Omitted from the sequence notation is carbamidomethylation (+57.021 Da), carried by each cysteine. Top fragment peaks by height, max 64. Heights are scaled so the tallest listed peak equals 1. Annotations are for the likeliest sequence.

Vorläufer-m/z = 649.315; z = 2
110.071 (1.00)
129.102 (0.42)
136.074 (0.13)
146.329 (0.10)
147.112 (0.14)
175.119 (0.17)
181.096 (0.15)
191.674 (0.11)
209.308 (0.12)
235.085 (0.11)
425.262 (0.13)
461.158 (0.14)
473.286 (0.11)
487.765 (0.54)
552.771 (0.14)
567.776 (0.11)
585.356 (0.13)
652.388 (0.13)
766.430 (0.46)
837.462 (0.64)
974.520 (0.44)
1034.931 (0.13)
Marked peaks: y_1 (175.119); y_3 (425.262); y_5 (652.388); y_6 (766.430); y_7 (837.462); y_8 (974.520); y_8++ (487.765); y_9++ (567.776); b_3 (461.158); immonium H (110.071); immonium Y (136.074)
Best match: YCHANNIIHR
Match probability: 99%
Modified residues: only the fixed ones
Calculated monoisotopic mass: 1296.6146 Da
Intensity explained: 70%
Bonds covered: 7 of 9
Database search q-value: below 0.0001
Order not fixed by the main ion series: N6-I7, I8-H9

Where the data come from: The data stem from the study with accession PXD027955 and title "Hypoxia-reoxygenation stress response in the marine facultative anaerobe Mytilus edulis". The sample was sourced from Mytilus edulis. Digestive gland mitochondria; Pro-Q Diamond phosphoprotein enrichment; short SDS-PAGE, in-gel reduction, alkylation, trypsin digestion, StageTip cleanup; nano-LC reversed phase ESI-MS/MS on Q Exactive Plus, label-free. Sample conditions: material: digestive gland mitochondria; extract: phosphoprotein enrichment; treatment: normoxic control. The protease used was trypsin.